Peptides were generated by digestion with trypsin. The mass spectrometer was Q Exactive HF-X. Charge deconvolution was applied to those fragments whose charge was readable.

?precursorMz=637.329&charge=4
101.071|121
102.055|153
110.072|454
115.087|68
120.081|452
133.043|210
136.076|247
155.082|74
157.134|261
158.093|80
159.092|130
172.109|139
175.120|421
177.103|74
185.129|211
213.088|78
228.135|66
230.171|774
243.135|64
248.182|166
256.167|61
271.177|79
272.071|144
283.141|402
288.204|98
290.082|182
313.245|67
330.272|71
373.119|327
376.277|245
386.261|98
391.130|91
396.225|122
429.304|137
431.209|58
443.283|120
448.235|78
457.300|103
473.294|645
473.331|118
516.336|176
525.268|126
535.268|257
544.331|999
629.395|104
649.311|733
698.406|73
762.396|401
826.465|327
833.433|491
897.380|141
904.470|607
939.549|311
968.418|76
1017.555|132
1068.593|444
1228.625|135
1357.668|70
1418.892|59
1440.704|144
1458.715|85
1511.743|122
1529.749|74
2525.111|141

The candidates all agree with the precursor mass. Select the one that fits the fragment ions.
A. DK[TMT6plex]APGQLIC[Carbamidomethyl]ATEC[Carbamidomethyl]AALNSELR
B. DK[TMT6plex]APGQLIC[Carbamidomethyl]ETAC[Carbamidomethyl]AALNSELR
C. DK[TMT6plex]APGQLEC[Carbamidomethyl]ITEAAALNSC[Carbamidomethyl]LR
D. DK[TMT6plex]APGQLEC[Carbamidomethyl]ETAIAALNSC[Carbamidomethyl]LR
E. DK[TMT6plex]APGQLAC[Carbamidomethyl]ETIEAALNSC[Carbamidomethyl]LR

Choice D, DK[TMT6plex]APGQLEC[Carbamidomethyl]ETAIAALNSC[Carbamidomethyl]LR.

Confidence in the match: near certain
Annotated peaks: 101.071 is imm. Q | 102.055 is imm. E | 133.043 is imm. C(cam) | 155.082 is int PG | 157.134 is int AI-CO | 158.093 is y1-NH3 | 175.120 is y1 | 185.129 is int AI | 228.135 is int LN | 230.171 is cleaved tag | 243.135 is int LE | 256.167 is int AIA | 271.177 is y2-NH3 | 272.071 is int EC[Carbamidomethyl]-H2O | 283.141 is int PGQ | 288.204 is y2 | 290.082 is int EC[Carbamidomethyl] | 373.119 is int C[Carbamidomethyl]ET-H2O | 391.130 is int C[Carbamidomethyl]ET | 396.225 is int PGQL | 429.304 is int K[TMT6plex]A | 431.209 is y3-NH3 | 448.235 is y3 | 473.294 is b2 | 516.336 is a3 | 525.268 is int PGQLE | 535.268 is y4 | 544.331 is b3 | 649.311 is y5 | 698.406 is b5 | 762.396 is y6 | 826.465 is b6 | 833.433 is y7 | 904.470 is y8 | 939.549 is b7 | 1017.555 is y9 | 1068.593 is b8 | 1228.625 is b9 | 1357.668 is b10 | 1440.704 is b11-H2O | 1458.715 is b11 | 1511.743 is b12-H2O | 1529.749 is b12